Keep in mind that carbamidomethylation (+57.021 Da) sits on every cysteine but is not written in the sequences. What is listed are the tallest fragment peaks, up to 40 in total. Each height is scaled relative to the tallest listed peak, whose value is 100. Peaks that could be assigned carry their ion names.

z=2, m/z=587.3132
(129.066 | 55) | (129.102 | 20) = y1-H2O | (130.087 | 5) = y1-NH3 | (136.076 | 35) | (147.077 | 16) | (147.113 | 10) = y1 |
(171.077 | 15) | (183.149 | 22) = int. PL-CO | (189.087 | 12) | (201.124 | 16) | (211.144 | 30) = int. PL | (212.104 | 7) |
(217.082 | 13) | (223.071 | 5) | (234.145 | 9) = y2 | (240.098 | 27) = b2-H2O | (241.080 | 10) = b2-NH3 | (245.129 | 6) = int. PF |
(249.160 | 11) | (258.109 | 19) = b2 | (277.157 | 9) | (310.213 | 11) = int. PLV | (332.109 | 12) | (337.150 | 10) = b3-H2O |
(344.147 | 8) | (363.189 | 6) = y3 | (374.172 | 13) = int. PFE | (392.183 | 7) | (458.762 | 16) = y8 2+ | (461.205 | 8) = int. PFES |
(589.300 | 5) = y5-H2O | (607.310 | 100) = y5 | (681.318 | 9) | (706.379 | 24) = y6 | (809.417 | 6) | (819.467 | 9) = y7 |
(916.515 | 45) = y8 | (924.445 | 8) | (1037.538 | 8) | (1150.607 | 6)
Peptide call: EQPLVPFESK
Match probability: 0.99
Calculated monoisotopic mass: 1172.6077 Da
Precursor error: +3.5 ppm
Matched intensity: 61%
Backbone bonds with an ion: 7 of 9
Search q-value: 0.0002
Another precursor seems to contribute: TDDIYLLDKYEQNK, charge 3, m/z 586.63; its peaks: 217.082 -> b2, 332.109 -> b3, 681.318 -> y5, 809.417 -> y6, 924.445 -> y7, 1150.607 -> y9

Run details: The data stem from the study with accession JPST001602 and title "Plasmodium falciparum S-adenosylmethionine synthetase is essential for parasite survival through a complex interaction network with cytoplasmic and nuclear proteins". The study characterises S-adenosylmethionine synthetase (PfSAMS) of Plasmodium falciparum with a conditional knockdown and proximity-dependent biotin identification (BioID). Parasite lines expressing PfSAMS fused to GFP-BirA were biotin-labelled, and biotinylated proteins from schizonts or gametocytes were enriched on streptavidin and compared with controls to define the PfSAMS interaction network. Experimental condition: organism: Plasmodium falciparum; strain: NF54; extract: streptavidin pull-down of biotinylated proteins; method: nanoLC-MS/MS Orbitrap Exploris 480 DDA positive mode. The digesting enzyme was trypsin. The technique used to fragment the peptides was HCD.